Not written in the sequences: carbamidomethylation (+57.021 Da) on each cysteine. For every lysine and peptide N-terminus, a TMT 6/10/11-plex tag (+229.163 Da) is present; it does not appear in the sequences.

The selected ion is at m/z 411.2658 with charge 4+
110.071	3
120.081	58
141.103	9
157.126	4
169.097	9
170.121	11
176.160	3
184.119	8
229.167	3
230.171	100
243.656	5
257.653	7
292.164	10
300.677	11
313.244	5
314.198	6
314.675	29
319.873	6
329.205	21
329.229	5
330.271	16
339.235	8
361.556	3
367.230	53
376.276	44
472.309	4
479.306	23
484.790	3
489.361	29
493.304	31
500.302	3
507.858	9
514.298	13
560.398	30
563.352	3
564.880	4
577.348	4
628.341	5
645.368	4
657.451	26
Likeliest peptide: HFNKPAIK
Estimated probability: 0.99
Modifications: only the fixed ones
Chemical formula: C69[13C]12H131N16[15N]3O16
Error: +0.4 ppm
Explained intensity: 82%
Cleavages seen: 7 of 7
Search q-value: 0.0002
Protein: Fructose-1,6-bisphosphate aldolase (cbbA, Q8VW88)
Species: Synechococcus elongatus
Measured neutral mass: 1641.034 Da
Peaks accounted for:
y_1	376.28
y_2	489.36
y_3	560.40
y_4	657.45
y_4^2	329.23
y_5^2	507.86
y_6^2	564.88
b_1	367.23
b_1^2	184.12
b_2	514.30
b_2^2	257.65
b_3	628.34
b_3^2	314.68
b_4^2	493.30
b_4^3	329.21
b_5^3	361.56
b_6^2	577.35
b_4-17^2	484.79
a_1	339.24
internal-PA-28	141.10
internal-PA	169.10
internal-NK	472.31
Imm-H	110.07
Imm-F	120.08
whole tag	230.17

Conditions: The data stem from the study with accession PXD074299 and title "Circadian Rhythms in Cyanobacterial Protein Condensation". Biological source: Synechococcus elongatus PCC 7942 = FACHB-805. The sample: strain: PCC 7942; time: dawn; extract: soluble supernatant fraction. Digestion protease: trypsin. Measured on Orbitrap Fusion Lumos (HCD).